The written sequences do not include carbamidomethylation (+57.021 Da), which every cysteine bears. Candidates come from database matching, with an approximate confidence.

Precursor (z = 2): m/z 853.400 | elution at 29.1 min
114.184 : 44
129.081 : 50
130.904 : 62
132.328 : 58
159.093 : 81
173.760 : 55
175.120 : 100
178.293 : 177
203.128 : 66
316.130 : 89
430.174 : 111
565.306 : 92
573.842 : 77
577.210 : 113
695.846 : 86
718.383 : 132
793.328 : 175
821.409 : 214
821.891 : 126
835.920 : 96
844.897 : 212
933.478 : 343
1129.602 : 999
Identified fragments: 175.120 (y(1) +R) | 718.383 (y(6)) | 933.478 (y(8) +SQ) | 1129.602 (y(10) +PV) | 565.306 (y(10) 2+) | 695.846 (y(12) 2+ +NM(ox)) | 316.130 (b(2) +WE) | 430.174 (b(3) +N) | 577.210 (b(4) +M(ox)) | 821.409 (precursor-CH4SO 2+) | 844.897 (precursor-NH3 2+) | 159.093 (immonium W)
Candidates, best first:
1. WENM(ox)PVSQSLQTNR, probable, 90%
Formula: C71H112N22O25S
Calculated monoisotopic mass: 1704.7890 Da
Matched intensity: 72%
Backbone bonds with an ion: 6 of 13
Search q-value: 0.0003
Protein: Vacuolar protein-sorting-associated protein 36 (VPS36, Q86VN1)
Neutral mass: 1704.785 Da
Residues the ladder does not order: W1-E2, P5-V6, S7-Q8, S9-N13

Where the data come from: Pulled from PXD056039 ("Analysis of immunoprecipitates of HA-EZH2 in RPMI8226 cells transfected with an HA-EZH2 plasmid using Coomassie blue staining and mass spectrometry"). organism=Homo sapiens. Sample details: strain: RPMI8226; material: myeloma cell line immunoprecipitate; genotype: transfected with HA-EZH2 plasmid; treatment: anti-HA immunoprecipitation (bait HA-EZH2); extract: anti-HA immunoprecipitate, SDS-PAGE gel band, trypsin digest. The digestion used trypsin. Data were collected with HCD fragmentation on LTQ Orbitrap.